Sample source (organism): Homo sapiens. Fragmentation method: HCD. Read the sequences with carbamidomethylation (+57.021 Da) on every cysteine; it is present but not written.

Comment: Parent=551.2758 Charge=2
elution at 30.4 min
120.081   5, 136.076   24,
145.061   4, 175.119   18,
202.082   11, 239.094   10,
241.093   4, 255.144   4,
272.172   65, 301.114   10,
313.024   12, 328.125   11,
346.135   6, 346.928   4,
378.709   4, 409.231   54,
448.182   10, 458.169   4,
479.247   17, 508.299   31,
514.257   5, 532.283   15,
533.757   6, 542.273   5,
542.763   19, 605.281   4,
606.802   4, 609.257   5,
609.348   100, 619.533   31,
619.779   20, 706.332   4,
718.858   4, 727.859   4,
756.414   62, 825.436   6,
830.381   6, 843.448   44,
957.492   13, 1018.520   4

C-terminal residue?
The residue is arginine (R).

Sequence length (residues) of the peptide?
10 residues in total.

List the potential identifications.
GSNSFTVHPR
Confidence: 99%

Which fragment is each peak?
- Imm-F, 120.081
- b2, 145.061
- y1, 175.119
- internal-SN, 202.082
- b3-H2O, 241.093
- y2-NH3, 255.144
- y2, 272.172
- b4-H2O, 328.125
- b4, 346.135
- y6 2+, 378.709
- y3, 409.231
- y8 2+, 479.247
- y4, 508.299
- y9-NH3 2+, 514.257
- precursor-H2O 2+, 542.273
- precursor-NH3 2+, 542.763
- y5, 609.348
- y6, 756.414
- y7-H2O, 825.436
- b8, 830.381
- y7, 843.448
- y8, 957.492

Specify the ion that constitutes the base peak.
m/z 609.348 represents y5, namely the last 5 residues (TVHPR), charge 1+.

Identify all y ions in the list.
y1, y2, y3, y4, y5, y6, y7 and y8.

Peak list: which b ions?
b2, b4 and b8.

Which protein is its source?
Taperin (TPRN, Q4KMQ1), residues 201 to 210.